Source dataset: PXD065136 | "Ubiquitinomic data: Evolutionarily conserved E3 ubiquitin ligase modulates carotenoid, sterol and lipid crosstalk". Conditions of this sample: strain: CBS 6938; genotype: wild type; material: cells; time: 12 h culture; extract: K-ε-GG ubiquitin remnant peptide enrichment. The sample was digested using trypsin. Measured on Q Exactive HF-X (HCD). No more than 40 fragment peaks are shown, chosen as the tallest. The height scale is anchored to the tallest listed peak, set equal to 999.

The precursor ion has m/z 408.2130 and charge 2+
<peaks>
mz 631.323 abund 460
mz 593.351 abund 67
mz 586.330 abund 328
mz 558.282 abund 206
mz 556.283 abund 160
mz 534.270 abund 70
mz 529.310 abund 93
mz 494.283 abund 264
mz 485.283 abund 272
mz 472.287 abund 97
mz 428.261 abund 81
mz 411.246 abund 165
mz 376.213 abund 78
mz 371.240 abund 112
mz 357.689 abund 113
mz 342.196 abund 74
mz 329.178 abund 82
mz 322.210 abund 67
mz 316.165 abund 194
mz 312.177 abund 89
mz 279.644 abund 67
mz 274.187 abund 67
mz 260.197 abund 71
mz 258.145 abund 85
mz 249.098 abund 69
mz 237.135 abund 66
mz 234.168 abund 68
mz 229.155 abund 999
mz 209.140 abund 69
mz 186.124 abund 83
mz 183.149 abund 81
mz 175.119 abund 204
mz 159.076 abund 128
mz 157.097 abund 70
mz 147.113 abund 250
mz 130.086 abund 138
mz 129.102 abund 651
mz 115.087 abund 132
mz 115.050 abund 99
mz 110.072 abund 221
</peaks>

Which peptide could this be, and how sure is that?
- TGVM(ox)VHR - 99%

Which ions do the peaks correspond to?
y1: 175.119
y2: 312.177
y3: 411.246
y4: 558.282
y4²⁺: 279.644
y5²⁺: 329.178
y6²⁺: 357.689
b2: 159.076
b3: 258.145
y4-CH4SO: 494.283
y5-CH4SO: 593.351
precursor-CH4SO²⁺: 376.213
Imm-H: 110.072